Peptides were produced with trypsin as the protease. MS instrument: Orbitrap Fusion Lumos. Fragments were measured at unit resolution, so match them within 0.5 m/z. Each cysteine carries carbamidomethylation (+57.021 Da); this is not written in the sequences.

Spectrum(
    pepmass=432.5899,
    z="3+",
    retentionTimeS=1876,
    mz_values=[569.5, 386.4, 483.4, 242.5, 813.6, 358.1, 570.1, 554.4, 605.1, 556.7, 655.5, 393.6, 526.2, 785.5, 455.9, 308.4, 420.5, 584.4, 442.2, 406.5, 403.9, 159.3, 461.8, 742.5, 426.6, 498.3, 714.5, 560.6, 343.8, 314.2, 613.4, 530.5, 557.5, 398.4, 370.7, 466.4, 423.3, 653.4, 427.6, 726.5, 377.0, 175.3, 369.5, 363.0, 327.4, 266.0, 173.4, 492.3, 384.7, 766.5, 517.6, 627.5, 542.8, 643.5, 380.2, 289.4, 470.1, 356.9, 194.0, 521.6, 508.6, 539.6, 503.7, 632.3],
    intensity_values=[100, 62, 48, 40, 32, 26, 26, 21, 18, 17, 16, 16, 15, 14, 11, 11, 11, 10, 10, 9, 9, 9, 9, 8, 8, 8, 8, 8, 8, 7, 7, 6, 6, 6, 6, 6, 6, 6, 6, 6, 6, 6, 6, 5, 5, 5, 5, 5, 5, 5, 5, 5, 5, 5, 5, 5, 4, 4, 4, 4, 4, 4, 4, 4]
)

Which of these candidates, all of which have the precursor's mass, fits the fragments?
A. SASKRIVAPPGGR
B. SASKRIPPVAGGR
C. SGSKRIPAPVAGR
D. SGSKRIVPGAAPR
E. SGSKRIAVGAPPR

(A)
Series b and y, matched ions: 21 for A, 15 for B, 4 for C, 3 for D and 3 for E.

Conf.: almost certain, 99%
Fragment annotation: 159.3 (b2); 175.3 (y1); 242.5 (y5^2+ or b7-H2O^3+); 308.4 (y9^3+); 327.4 (y7^2+); 386.4 (y4); 403.9 (y12^3+); 455.9 (b9^2+); 461.8 (y9^2+); 466.4 (y5-NH3); 483.4 (y5); 526.2 (y10^2+); 530.5 (b5); 554.4 (y6); 569.5 (y11^2+); 605.1 (y12^2+); 643.5 (b6); 653.4 (y7); 742.5 (b7); 766.5 (y8); 813.6 (b8)